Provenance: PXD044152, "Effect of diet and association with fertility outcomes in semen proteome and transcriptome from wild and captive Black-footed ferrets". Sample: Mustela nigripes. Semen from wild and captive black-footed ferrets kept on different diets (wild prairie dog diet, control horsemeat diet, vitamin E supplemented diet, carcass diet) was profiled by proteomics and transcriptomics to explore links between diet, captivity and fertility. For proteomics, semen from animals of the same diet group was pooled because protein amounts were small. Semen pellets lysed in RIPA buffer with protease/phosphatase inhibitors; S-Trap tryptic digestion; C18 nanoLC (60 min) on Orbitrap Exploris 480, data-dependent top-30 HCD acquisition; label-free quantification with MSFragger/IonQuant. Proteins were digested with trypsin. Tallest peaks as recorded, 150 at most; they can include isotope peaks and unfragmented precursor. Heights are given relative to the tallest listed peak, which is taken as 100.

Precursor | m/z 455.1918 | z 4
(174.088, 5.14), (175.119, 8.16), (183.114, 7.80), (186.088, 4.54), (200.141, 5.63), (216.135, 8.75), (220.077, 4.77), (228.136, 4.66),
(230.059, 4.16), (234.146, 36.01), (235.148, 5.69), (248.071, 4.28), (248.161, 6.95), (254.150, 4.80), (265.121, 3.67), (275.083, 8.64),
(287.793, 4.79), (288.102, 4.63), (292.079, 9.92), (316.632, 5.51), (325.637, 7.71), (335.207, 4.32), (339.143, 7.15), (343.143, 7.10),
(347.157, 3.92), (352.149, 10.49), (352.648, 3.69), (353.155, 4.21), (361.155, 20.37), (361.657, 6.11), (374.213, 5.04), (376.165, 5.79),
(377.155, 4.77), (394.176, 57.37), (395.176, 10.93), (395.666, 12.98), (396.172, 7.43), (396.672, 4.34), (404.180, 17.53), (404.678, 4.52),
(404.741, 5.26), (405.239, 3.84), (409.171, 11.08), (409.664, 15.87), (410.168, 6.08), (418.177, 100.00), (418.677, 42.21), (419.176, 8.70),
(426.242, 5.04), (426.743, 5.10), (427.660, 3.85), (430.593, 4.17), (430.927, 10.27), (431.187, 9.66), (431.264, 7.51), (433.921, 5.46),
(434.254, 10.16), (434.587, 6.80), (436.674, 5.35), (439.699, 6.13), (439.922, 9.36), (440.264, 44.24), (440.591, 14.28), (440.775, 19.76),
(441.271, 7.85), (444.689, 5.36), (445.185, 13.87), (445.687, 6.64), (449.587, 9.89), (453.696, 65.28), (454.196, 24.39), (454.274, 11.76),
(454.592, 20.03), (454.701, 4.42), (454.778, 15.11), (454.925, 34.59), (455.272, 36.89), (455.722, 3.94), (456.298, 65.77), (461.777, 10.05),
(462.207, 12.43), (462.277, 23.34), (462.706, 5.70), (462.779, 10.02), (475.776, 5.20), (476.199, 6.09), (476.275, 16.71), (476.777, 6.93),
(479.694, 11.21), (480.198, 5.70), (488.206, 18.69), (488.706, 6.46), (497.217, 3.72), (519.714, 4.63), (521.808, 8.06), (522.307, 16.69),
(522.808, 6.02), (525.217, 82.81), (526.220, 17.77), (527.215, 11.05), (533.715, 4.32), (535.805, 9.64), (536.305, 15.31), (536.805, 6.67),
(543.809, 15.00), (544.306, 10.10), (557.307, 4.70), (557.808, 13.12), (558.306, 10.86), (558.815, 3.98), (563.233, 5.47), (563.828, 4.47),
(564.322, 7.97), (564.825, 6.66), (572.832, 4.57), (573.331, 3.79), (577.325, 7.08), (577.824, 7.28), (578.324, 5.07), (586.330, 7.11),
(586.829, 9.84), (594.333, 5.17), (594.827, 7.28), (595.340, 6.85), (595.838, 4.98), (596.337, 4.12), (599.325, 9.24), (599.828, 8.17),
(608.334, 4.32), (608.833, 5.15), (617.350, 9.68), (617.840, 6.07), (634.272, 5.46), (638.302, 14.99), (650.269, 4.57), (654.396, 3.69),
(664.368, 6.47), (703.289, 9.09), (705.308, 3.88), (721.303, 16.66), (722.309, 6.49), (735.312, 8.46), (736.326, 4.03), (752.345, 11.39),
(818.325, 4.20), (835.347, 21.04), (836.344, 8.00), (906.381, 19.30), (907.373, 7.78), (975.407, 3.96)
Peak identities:
- 234.146: y2 +SK
- 394.176: y3 +C(cam)
- 525.217: y4 +M
- 638.302: y5 +I
- 752.345: y6 +N
- 339.143: b3 +NSH
- 476.199: b4 +H
- 563.233: b5 +S
- 650.269: b6 +S
- 325.637: b6^2
- 721.303: b7 +A
- 361.155: b7^2
- 835.347: b8 +N
- 418.177: b8^2
- 906.381: b9 +A
- 533.715: b10^2 +C(cam)
- 216.135: y2-H2O
- 376.165: y3-H2O
- 735.312: y6-NH3
- 316.632: b6-H2O^2
- 703.289: b7-H2O
- 352.149: b7-H2O^2
- 818.325: b8-NH3
- 409.171: b8-H2O^2
- 409.664: b8-NH3^2
- 444.689: b9-H2O^2
- 445.185: b9-NH3^2
- 174.088: a2
- 186.088: internal AN
- 200.141: internal NI-CO
- 220.077: internal C(cam)S-CO
- 228.136: internal NI
- 230.059: internal C(cam)S-H2O
- 248.071: internal C(cam)S
- 275.083: internal C(cam)N
- 292.079: internal MC(cam)
- 235.148: y2 isotope
- 352.648: b7-H2O^2 isotope
- 361.657: b7^2 isotope
- 395.176: y3 isotope
- 410.168: b8-NH3^2 isotope
- 418.677: b8^2 isotope
- 419.176: b8^2 2nd isotope
- 445.687: b9-NH3^2 isotope
- 526.220: y4 isotope
- 722.309: b7 isotope
- 836.344: b8 isotope
Leading candidate: NSHHSSANAC(cam)NIMC(cam)SK
Match confidence: very strong
Calculated mass: 1816.7403 Da
Precursor mass error: -1.2 ppm
Intensity explained: 40%
Measured neutral mass: 1816.738 Da